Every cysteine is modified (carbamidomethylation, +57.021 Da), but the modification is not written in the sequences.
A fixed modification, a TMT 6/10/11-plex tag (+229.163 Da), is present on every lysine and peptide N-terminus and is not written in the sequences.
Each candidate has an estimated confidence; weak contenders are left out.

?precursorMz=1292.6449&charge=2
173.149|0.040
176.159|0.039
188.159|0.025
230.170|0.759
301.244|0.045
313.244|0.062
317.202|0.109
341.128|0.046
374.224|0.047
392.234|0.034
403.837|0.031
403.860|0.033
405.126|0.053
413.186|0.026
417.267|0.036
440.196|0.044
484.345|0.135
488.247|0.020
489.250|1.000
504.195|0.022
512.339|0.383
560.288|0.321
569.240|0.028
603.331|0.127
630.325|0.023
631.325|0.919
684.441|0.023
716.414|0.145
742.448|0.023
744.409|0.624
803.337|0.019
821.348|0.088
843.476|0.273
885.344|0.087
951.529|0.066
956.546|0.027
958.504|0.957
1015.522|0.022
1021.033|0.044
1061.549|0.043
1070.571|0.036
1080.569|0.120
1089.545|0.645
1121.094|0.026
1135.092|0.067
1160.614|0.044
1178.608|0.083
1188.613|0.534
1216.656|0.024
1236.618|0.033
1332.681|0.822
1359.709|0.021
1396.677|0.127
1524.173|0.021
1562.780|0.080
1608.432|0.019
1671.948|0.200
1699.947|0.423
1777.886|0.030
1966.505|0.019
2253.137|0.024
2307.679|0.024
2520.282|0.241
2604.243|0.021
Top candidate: SGDAAIVDMVPGKPM[+15.9949]CVESF
Match confidence: weak
Alternative assignments: SGDAAIVDMVPGKP[+15.9949]MCVESF (very weak)
Precursor neutral mass: 2583.275 Da
Fragment annotation for the first candidate: 885.344: y7+, 1396.677: y10+, 317.202: b1+, 374.224: b2+, 489.250: b3+, 560.288: b4+, 631.325: b5+, 744.409: b6+, 843.476: b7+, 958.504: b8+, 1089.545: b9+, 1188.613: b10+, 1699.947: b13+, 821.348: y7-CH4SO+, 1178.608: y8-CH4SO+, 1332.681: y10-CH4SO+, 1562.780: y12-CH4SO+, 603.331: a5+, 716.414: a6+, 1061.549: a9+, 1160.614: a10+, 1671.948: a13+, 405.126: internal PM[+15.9949]C, 504.195: internal PM[+15.9949]CV, 512.339: internal PGK, 230.170: tag ion

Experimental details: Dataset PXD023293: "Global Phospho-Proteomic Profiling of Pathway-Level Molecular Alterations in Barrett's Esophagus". Taxon: Homo sapiens. Recorded for this sample: material: esophageal biopsy; multiplexed: Barrett's esophagus, paired adjacent normal and non-Barrett's control biopsies. The protease used was trypsin. Spectra were acquired on Q Exactive HF-X. Charge deconvolution was applied to those fragments whose charge was readable.